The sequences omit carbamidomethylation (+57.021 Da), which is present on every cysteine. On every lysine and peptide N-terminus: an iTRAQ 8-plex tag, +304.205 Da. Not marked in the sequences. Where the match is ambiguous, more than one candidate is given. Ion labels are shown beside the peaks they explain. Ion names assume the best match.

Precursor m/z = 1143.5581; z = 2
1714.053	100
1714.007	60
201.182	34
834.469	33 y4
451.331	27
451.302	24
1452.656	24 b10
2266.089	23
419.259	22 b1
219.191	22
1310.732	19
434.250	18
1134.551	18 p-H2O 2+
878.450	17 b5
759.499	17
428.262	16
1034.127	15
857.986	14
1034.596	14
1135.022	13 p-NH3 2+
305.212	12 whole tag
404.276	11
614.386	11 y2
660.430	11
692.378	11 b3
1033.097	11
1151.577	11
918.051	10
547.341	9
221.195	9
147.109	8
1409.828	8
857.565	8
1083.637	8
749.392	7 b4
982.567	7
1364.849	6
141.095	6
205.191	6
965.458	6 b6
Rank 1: NSWGESWGEDGYYK, 90%
Elemental formula: C90[13C]14H144N24[15N]2O32
Mass error: +7.3 ppm
Cleavages seen: 7 of 13
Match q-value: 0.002
From protein: Cysteine proteinase (Ahy_B06g079858, A0A444YGD5)
Protein's organism: Arachis hypogaea
Residues whose order the peaks leave open: S2-W3, W7-D10, G11-Y12, Y13-K14

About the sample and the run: Sampled organism(s): Arachis hypogaea. Sample details: run type: fraction series; material: shell; extract: high-pH reversed-phase peptide fraction; itraq channels: mixed treatment conditions. Enzyme used for proteolysis: trypsin. Instrument of acquisition: TripleTOF 5600.